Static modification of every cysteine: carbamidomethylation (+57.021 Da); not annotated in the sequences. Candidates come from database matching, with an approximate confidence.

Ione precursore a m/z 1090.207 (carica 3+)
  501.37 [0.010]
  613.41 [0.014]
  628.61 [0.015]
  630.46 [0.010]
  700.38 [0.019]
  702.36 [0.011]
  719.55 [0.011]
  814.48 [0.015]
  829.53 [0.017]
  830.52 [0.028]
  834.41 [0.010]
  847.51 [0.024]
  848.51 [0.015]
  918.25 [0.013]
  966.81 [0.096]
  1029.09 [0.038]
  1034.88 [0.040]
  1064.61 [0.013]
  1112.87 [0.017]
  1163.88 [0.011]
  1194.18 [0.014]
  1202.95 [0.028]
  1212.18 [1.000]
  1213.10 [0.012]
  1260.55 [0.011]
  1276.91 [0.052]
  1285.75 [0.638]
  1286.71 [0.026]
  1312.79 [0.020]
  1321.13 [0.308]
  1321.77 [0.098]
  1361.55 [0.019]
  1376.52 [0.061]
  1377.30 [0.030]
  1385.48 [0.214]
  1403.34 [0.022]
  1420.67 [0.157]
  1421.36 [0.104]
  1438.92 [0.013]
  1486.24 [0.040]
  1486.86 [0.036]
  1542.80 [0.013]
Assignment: GQLMAQAFPTGVGSMAAVLGLDFDKVDEICK
Estimated probability: 90%
Other contenders: n/a
Formula: C143H230N36O45S3 | Matched intensity: 17% | Bonds covered: 3 of 30 | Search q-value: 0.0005 | Neutral mass: 3267.599 Da | Order taken from the database: G1-Q6, A7-F8, P9-V12, G13-K31
Fragment ions: b8-NH3+ at 830.52, b8+ at 847.51, b8+ 13C at 848.51, y19++ at 1034.88, y25++ at 1321.13, y12-H2O+ or y27++ at 1420.67

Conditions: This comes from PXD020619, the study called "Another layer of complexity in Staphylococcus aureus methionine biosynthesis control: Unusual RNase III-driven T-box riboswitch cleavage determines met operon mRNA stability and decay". The biological material was derived from Staphylococcus aureus subsp. aureus str. Newman. Recorded for this sample: strain: Newman; material: cells; medium: chemically defined medium without methionine; treatment: methionine addition after methionine deprivation; dose: 10 mM methionine. Protein cleavage by trypsin. Fragment masses are of low resolution, good to about 0.5 m/z.